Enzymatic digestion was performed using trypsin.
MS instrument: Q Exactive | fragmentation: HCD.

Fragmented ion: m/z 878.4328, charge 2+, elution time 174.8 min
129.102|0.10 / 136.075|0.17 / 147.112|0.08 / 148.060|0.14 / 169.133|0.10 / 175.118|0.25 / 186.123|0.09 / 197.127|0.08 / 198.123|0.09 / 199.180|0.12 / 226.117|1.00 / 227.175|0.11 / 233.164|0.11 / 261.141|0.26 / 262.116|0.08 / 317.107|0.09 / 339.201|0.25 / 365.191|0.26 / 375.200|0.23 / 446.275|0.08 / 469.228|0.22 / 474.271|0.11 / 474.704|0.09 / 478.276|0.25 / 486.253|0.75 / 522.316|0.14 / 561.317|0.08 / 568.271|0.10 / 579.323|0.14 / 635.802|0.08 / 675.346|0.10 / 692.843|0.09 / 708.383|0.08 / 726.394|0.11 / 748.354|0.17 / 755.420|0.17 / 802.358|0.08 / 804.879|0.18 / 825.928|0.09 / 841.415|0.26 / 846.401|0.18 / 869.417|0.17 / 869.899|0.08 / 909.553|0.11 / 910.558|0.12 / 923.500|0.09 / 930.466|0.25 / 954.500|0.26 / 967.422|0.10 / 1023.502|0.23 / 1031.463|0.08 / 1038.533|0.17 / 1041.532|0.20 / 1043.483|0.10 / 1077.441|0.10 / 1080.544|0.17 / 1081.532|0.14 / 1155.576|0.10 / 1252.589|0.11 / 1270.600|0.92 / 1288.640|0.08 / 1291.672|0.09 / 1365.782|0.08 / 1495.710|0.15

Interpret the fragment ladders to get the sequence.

The precursor at m/z 878.4328 with charge 2+ has a neutral mass of 1754.851 Da.

With water plus a proton (19.018) as the starting point, the y ladder from the C-terminus reads:
y1 148.060: +129.042 = E
y2 261.141: +113.081 = L/I
y4 486.253: +225.112 = possibly P + Q
y(n) 802.358: +316.105 = unidentified residues
The whole peptide (MH+) lies 953.50 above the last y ion, matching unidentified residues

b ladder as read from the N-terminus, with a proton (1.007) as the base:
b(n) 365.191: +364.184 = unidentified residues
b(n) 478.276: +113.085 = L/I
b(n) 579.323: +101.047 = T
b(n) 726.394: +147.071 = F
b(n) 841.415: +115.021 = D
b(n) 954.500: +113.085 = L/I
b(n) 1041.532: +87.032 = S
b(n) 1155.576: +114.044 = a mass that would fit N, or G + G
b(n) 1270.600: +115.024 = D
b(n) 1495.710: +225.110 = possibly P + Q
Gap from the last b ion to MH+ - H2O: 242.14 = possibly E + L/I, or K + N

Reading, N- to C-terminus: [364.184 Da]LTFDLS[114.044 Da]D[225.110 Da]LE (unresolved stretches are given as masses). L is written for L/I.

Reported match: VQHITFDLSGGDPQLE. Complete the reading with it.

364.184 = VQH (calculated 364.186)
114.044 = GG (calculated 114.043)
225.110 = PQ (calculated 225.111)
Its calculated mass is 1754.848 Da, and the precursor gives 1754.851.

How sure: 99%
Peak assignments: y1 (148.060), y2 (261.141), y4 (486.253), y8 (802.358), b3 (365.191), b4 (478.276), b5 (579.323), b6 (726.394), b7 (841.415), b8 (954.500), b9 (1041.532), b11 (1155.576), b12 (1270.600), b12++ (635.802), b14 (1495.710), b14++ (748.354), y4-NH3 (469.228), b5-H2O (561.317), b6-H2O (708.383), b10-H2O (1080.544), b10-NH3 (1081.532), b12-H2O (1252.589), p-H2O++ (869.417), internal PQ-CO (198.123), internal PQ (226.117), internal SGGD (317.107), internal PQL (339.201)